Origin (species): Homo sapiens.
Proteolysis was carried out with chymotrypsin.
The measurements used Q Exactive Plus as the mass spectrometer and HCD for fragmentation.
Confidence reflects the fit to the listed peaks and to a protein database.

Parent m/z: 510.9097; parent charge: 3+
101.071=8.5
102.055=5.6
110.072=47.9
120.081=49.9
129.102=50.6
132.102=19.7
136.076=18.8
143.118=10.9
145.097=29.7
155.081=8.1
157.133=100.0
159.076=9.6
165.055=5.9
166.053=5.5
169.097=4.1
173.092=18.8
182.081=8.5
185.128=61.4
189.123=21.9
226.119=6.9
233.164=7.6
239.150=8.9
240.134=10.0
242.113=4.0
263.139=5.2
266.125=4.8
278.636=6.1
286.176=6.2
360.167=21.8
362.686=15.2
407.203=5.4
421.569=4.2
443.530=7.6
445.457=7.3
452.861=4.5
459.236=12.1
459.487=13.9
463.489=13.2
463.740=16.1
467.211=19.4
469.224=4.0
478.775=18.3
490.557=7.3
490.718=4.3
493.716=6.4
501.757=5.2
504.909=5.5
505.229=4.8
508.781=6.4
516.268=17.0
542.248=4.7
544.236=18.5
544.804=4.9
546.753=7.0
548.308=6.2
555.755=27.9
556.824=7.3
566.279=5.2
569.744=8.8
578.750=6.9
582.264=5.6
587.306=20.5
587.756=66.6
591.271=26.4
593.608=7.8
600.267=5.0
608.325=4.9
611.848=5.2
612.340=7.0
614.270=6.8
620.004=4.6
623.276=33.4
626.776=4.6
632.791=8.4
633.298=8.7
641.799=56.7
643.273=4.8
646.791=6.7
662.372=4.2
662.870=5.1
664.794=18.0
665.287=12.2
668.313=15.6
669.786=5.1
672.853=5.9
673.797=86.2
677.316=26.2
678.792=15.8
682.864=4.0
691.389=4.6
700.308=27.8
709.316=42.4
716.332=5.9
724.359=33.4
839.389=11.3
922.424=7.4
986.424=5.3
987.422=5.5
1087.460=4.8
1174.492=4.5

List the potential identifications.
LATASTM(ox)DHARHGF
Match probability: 99%
Could also be: none in contention

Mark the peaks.
  110.072 imm H
  120.081 imm F
  145.097 int AT-CO
  155.081 int AT-H2O
  157.133 a2
  159.076 int AS
  173.092 int AT
  185.128 b2
  286.176 b3
  360.167 y3
  362.686 y6++
  493.716 y8++
  504.909 precursor-H2O+++
  505.229 precursor-NH3+++
  516.268 y4
  544.236 y9++
  555.755 y10-CH4SO++
  578.750 y10-H2O++
  587.306 y5
  587.756 y10++
  591.271 y11-CH4SO++
  614.270 y11-H2O++
  623.276 y11++
  641.799 y12-CH4SO++
  664.794 y12-H2O++
  665.287 y12-NH3++
  673.797 y12++
  677.316 y13-CH4SO++
  700.308 y13-H2O++
  709.316 y13++
  724.359 y6
  839.389 y7
  922.424 y8-CH4SO
  986.424 y8
  987.422 y8 iso1